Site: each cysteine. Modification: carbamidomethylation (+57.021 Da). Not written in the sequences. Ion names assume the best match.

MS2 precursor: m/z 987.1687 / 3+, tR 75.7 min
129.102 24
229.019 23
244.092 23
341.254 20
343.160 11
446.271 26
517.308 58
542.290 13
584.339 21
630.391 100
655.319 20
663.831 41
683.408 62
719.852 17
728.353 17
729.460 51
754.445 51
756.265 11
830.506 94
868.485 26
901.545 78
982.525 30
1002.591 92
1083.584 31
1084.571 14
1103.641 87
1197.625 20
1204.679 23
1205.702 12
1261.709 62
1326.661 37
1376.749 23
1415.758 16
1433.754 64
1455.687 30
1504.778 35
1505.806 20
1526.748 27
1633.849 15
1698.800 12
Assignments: 244.092 internal QD; 341.254 b3; 343.160 internal VQD; 446.271 y4; 517.308 y5; 542.290 b10++; 584.339 b5; 630.391 y6; 655.319 b12-NH3++; 663.831 b12++; 683.408 b6; 719.852 b13-NH3++; 728.353 b13++; 729.460 y7; 754.445 b7; 830.506 y8; 868.485 b8; 901.545 y9; 982.525 b9; 1002.591 y10; 1083.584 b10; 1103.641 y11; 1197.625 b11; 1204.679 y12; 1261.709 y13; 1326.661 b12; 1376.749 y14; 1415.758 y15-H2O; 1433.754 y15; 1455.687 b13; 1504.778 y16; 1526.748 b14; 1633.849 y17; 1698.800 b16
Candidate: KLVQDVANNTNEEAGDGTTTATVLARSIA (0.99)
Modified residues: none | Chemical formula: C122H207N37O48 | Share of listed intensity explained: 93% | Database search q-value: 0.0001 | Protein's organism: Homo sapiens | Observed mass: 2958.484 Da

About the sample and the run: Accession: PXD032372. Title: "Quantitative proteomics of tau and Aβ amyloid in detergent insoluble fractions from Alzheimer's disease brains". Taxon: Homo sapiens. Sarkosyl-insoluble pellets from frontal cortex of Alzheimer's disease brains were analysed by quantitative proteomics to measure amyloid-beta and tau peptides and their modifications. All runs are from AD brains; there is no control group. The sample: material: frontal cortex; clinical group: Alzheimer's disease. Protein cleavage by Lys-N. The mass spectrometer used was Orbitrap Eclipse, with HCD as the fragmentation method.